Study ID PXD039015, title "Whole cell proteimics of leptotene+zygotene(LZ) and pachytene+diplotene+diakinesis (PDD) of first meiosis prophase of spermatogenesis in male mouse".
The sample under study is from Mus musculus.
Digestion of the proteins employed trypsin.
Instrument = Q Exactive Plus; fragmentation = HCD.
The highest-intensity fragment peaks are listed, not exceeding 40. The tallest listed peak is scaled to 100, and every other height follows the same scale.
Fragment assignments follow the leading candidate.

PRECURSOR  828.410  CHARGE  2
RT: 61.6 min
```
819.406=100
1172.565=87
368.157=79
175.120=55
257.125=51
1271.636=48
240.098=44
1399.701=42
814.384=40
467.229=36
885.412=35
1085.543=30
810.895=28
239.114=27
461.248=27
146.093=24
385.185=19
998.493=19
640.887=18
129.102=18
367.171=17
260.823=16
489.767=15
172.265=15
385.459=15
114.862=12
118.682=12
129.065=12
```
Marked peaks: 175.120 -> y1, 239.114 -> b2-H2O, 240.098 -> b2-NH3, 257.125 -> b2, 367.171 -> b3-H2O, 368.157 -> b3-NH3, 385.185 -> b3, 461.248 -> y4, 467.229 -> b4-NH3, 814.384 -> y7, 819.406 -> precursor-H2O++, 885.412 -> y8, 998.493 -> y9, 1085.543 -> y10, 1172.565 -> y11, 1271.636 -> y12, 1399.701 -> y13
Peptide: QQQVSSLASHENTAR
Match confidence: very strong, 99%
Chemical formula: C66H110N24O26
Theoretical neutral mass: 1654.8023 Da
Matched intensity: 80%
Bonds covered: 9 of 14
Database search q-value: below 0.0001
Precursor neutral mass: 1654.805 Da
Residues whose order the peaks leave open: S9-E11, N12-A14